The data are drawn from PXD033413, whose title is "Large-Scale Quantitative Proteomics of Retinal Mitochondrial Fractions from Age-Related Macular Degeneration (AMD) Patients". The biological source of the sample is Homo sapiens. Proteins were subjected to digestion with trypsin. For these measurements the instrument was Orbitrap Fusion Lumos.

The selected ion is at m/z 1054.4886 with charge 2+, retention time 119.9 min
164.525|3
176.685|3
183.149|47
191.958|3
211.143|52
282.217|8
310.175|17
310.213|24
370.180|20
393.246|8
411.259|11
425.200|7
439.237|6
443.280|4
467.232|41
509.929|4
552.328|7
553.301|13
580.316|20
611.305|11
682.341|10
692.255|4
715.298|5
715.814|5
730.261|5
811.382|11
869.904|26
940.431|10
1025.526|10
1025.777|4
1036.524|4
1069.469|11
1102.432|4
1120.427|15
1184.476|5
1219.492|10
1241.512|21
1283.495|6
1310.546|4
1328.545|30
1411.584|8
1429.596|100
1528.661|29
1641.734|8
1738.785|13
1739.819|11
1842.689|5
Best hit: C(+39.99)ILPLVTSGDEEEEKDYK
ID confidence: 0.70
Interpreted peaks:
- y2, 310.175
- y3, 425.200
- y4, 553.301
- y5, 682.341
- y6, 811.382
- y7, 940.431
- y8, 1069.469
- y9, 1184.476
- y10, 1241.512
- y11, 1328.545
- y12, 1429.596
- y12++, 715.298
- y13, 1528.661
- y14, 1641.734
- y15, 1738.785
- y15++, 869.904
- b3, 370.180
- b4, 467.232
- b5, 580.316
- y11-H2O, 1310.546
- y12-H2O, 1411.584
- a4, 439.237
- int. LP-CO, 183.149
- int. LP, 211.143
- int. PLV, 310.213
- int. PLVT, 411.259